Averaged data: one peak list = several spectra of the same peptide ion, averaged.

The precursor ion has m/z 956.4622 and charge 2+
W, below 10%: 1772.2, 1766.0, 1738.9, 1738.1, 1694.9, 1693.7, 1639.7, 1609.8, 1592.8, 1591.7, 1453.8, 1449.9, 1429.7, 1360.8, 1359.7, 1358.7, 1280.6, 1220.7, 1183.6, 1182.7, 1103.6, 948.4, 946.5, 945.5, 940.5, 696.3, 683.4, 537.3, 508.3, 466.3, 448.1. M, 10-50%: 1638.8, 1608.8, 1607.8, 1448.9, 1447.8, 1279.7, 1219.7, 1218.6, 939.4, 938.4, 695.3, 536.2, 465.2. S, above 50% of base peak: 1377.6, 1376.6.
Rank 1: [+304.2054]-C[+57.0215]APPSQSADYAGEVR
Estimated probability: 0.99
Lower-ranked matches: none found
PTMs: an iTRAQ 8-plex tag on the N-terminus and carbamidomethylation on C1
Elemental formula: C73[13C]7H126N23[15N]O28S
Matched intensity: 72%
Bond coverage: 9 of 14
Residues whose order the peaks leave open: S5-Q6, S7-A8, Y10-E13
Identified fragments: 465.2 b1, 466.3 b1 isotope, 508.3 a2, 536.2 b2, 537.3 b2 isotope, 945.5 b6, 946.5 b6 isotope, 1103.6 b8, 1182.7 y11, 1183.6 y11 isotope, 1218.6 b9, 1219.7 b9 isotope, 1279.7 y12, 1280.6 y12 isotope, 1358.7 y13-18, 1359.7 y13-17, 1360.8 y13-17 isotope, 1376.6 y13, 1377.6 y13 isotope, 1429.7 y14-18, 1447.8 y14, 1448.9 y14 isotope, 1638.8 b13, 1639.7 b13 isotope, 1738.1 b14, 1738.9 b14 isotope

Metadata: In terms of species, the sample is from Arabidopsis thaliana. Which fragmentation method? CID. The fragment scans are low resolution (about ±0.5 m/z).